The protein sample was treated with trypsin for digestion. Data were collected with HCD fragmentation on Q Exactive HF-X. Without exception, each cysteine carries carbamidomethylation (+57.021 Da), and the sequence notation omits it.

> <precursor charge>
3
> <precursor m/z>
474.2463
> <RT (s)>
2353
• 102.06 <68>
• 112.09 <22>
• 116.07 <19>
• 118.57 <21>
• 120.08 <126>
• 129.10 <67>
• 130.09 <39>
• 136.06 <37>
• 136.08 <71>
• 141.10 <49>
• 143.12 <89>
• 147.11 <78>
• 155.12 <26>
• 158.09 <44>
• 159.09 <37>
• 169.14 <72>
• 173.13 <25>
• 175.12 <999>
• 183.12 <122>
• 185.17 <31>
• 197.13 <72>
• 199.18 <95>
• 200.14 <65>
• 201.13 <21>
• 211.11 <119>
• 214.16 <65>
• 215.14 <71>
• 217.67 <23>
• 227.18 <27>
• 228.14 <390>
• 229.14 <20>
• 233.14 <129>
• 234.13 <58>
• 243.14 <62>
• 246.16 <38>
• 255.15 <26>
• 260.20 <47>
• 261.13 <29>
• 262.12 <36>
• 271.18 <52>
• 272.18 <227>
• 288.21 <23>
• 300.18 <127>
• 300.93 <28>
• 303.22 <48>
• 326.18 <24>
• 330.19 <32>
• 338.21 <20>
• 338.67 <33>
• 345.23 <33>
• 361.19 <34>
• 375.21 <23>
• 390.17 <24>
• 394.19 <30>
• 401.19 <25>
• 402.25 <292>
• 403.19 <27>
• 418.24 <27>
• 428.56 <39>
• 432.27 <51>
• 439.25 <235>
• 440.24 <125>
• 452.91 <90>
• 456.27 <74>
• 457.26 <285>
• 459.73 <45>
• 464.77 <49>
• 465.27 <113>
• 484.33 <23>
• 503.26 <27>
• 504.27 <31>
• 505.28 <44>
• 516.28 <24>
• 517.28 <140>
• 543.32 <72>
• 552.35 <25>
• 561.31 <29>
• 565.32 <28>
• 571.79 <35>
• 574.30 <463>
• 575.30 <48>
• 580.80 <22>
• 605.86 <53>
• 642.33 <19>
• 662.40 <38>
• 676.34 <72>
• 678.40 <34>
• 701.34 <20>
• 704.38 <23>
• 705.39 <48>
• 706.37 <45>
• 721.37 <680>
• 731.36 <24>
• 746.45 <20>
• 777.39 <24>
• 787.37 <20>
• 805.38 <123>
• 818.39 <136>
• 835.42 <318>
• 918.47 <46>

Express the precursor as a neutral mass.
1419.717 Da, i.e. (m/z − 1.00728) × 3.

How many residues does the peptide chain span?
Length: 11 residues.

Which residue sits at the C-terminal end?
R (arginine).

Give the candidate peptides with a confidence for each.
* M[Oxidation]IELIEDEEKR, confident

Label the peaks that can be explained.
y1+ at 175.12; y2+ at 303.22; y3+ at 432.27; y4+ at 561.31; y5+ at 676.34; y5++ at 338.67; y6+ at 805.38; y6++ at 403.19; y7+ at 918.47; y7++ at 459.73; y8++ at 516.28; y9++ at 580.80; b2+ at 261.13; b3+ at 390.17; b4+ at 503.26; y1-NH3+ at 158.09; y6-H2O+ at 787.37; y6-H2O++ at 394.19; y9-H2O++ at 571.79; b2-CH4SO+ at 197.13; b3-CH4SO+ at 326.18; b5-CH4SO+ at 552.35; a2+ at 233.14; p-CH4SO+++ at 452.91; imm(E) at 102.06; imm(R-NH3) at 112.09
Apparently also in the isolation window: INFGDGVAR, 2+, precursor 474.76. Ions: b2+ at 228.14; y2+ at 246.16; y3+ at 345.23; y4+ at 402.25; y5+ at 517.28; y6+ at 574.30; y7+ at 721.37; y8+ at 835.42